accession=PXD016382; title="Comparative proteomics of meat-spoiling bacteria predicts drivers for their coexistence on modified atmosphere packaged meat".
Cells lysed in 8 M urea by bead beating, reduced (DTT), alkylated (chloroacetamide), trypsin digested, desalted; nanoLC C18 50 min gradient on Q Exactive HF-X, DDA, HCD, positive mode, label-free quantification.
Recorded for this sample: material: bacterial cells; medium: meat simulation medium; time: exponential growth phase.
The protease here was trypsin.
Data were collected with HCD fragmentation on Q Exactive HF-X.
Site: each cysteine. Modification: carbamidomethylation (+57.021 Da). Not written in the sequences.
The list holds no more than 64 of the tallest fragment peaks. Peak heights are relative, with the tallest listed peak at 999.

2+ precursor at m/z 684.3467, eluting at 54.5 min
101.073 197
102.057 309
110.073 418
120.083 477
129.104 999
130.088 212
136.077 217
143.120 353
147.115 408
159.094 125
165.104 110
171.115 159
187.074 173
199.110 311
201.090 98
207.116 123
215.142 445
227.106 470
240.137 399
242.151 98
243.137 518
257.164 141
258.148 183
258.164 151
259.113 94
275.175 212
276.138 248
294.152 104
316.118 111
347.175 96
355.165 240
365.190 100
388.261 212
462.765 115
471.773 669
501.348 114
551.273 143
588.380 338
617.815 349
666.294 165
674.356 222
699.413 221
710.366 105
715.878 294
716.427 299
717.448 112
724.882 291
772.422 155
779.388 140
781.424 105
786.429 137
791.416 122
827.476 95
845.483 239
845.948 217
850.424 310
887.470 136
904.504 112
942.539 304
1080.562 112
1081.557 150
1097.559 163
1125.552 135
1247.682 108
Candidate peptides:
  LEFQAIDWAM[Oxidation]K 95%
PTMs: oxidation on M10
Formula: C63H94N14O18S
Theoretical neutral mass: 1366.6591 Da
Intensity explained: 36%
Neutral mass: 1366.679 Da
Order taken from the database: L1-E2, F3-Q4
Fragment assignments: 101.073 immonium Q, 102.057 immonium E, 120.083 immonium F, 129.104 y1-H2O, 130.088 y1-NH3, 147.115 y1, 159.094 immonium W, 215.142 a2, 243.137 b2, 276.138 y2-H2O, 294.152 y2, 347.175 int FQA, 365.190 y3, 551.273 y4, 666.294 y5, 779.388 y6, 786.429 y7-CH4SO, 850.424 y7, 1125.552 y9
Probably co-isolated: ADEKPENSLLHITIETPEQSLLQK, charge 4, m/z 684.12; its peaks: 187.074 b2, 275.175 y2, 316.118 b3, 388.261 y3, 501.348 y4, 588.380 y5, 845.483 y7, 942.539 y8, 1097.559 b10